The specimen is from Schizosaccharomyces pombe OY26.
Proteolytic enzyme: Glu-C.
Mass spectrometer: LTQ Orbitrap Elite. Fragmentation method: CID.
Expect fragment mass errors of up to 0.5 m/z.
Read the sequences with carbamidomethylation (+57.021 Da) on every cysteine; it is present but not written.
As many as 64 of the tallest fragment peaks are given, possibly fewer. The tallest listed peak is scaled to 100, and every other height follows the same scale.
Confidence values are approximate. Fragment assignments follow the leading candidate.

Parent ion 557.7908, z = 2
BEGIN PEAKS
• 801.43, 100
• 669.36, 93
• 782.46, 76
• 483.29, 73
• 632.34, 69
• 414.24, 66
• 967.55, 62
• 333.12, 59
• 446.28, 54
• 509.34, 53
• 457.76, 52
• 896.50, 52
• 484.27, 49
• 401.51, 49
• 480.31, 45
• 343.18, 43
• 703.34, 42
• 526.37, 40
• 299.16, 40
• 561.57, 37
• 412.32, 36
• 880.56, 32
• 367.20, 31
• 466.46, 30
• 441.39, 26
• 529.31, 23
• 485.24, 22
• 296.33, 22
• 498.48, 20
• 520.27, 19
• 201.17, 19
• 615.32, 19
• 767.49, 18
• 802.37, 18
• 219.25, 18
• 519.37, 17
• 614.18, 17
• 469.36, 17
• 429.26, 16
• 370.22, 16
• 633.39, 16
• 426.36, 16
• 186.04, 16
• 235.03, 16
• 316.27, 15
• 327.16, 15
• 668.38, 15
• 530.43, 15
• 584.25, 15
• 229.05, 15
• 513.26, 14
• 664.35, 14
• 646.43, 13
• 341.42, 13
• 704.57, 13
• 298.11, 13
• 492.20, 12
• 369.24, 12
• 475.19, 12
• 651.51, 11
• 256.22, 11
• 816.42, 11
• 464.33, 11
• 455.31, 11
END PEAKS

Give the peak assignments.
219.25 → y2+ +AE
333.12 → y3+ +N
446.28 → y4+ +I
632.34 → y6+ +AD
703.34 → y7+ +A
816.42 → y8+ +L
299.16 → b3+ +LGQ
412.32 → b4+ +L
483.29 → b5+ +A
669.36 → b7+ +AD
782.46 → b8+ +I
896.50 → b9+ +N
967.55 → b10+ +A
429.26 → y4-NH3+
615.32 → y6-NH3+
455.31 → a5+
633.39 → y6+ 13C

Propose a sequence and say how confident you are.
LGQLAADINAE
Match probability: 99%

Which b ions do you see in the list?
b3, b4, b5, b7, b8, b9 and b10.

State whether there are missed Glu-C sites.
No, none.

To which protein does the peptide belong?
Zuotin (zuo1, Q9Y7I8), residues 397 to 407.